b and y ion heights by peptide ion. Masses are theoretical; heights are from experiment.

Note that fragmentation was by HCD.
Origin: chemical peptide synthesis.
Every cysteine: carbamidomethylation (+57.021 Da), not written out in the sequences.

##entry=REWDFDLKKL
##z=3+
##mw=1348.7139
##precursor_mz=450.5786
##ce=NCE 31
# m/z  intensidad  asignación
132.102  23  y1
251.192  11  y4 2+
260.197  16  y2
286.151  11  b2
388.292  15  y3
472.230  13  b3
501.376  10  y4
587.257  100  b4
616.403  13  y5
734.326  7  b5
849.353  28  b6
962.437  5  b7

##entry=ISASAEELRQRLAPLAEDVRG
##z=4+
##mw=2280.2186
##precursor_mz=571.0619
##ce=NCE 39
# m/z  intensidad  asignación
201.123  8  b2
232.140  3  y2
272.160  1  b3
331.209  100  y3
428.730  4  y8 2+
446.236  4  y4
531.978  4  y14 3+
574.992  4  y15 3+
575.278  3  y5
618.006  1  y16 3+
621.333  1  b11 2+
641.685  1  y17 3+
646.315  6  y6
662.870  2  y12 2+
670.696  9  y18 3+
694.375  21  y19 3+
713.394  3  b13 2+
723.385  47  y20 3+
759.400  3  y7
761.920  2  b14 2+
853.981  4  b16 2+
856.452  10  y8
861.984  5  y15 2+
918.502  4  b17 2+
927.489  4  y9
1040.573  3  y10

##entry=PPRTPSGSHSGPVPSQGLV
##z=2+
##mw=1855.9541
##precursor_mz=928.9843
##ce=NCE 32
# m/z  intensidad  asignación
531.260  8  b11 2+
600.335  100  y6
629.320  38  b13 2+
721.363  4  b15 2+
785.392  24  b16 2+
813.903  28  b17 2+
853.478  8  y9
870.445  55  b18 2+
880.458  20  y18 2+
917.459  20  b9
1004.491  8  b10
1061.512  7  b11
1257.633  76  b13